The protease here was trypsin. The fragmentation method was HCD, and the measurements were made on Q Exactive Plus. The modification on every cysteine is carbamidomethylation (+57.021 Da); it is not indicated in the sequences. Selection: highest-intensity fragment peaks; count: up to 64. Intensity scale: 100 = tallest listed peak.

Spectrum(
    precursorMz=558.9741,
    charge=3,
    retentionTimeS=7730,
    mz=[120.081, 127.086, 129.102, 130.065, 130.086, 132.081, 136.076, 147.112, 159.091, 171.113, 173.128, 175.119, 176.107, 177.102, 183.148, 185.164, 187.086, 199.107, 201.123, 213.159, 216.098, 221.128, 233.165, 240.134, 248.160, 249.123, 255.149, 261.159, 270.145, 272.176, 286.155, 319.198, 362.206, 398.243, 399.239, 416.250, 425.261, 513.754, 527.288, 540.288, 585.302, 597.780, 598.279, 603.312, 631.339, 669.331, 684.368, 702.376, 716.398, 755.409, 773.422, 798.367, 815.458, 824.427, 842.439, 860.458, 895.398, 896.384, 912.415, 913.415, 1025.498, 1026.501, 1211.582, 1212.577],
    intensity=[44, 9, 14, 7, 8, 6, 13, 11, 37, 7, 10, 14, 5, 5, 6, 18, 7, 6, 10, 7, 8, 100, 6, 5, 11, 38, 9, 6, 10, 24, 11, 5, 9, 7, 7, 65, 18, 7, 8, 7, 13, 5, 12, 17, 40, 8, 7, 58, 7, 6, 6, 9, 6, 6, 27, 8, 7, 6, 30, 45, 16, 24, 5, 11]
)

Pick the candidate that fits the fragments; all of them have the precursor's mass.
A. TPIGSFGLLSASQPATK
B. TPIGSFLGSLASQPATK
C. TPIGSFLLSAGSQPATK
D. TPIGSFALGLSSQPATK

Answer: B
Counting the matched b and y ions gives 9 for A, 12 for B, 8 for C and 7 for D.

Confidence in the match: 99%
Labelled peaks: 147.112: y1+, 248.160: y2+, 319.198: y3+, 416.250: y4+, 631.339: y6+, 702.376: y7+, 815.458: y8+, 199.107: b2+, 603.312: b6+, 716.398: b7+, 773.422: b8+, 860.458: b9+, 129.102: y1-H2O+, 130.086: y1-NH3+, 398.243: y4-H2O+, 684.368: y7-H2O+, 585.302: b6-H2O+, 755.409: b8-H2O+, 842.439: b9-H2O+, 171.113: a2+, 270.145: int(PAT), 120.081: imm F
Another precursor seems to contribute: TFLVWINEEDHLR, charge 3, m/z 557.96; its peaks: 175.119: y1+, 249.123: b2+, 362.206: b3+, 425.261: y3+, 540.288: y4+, 669.331: y5+, 798.367: y6+, 912.415: y7+, 1025.498: y8+, 1211.582: y9+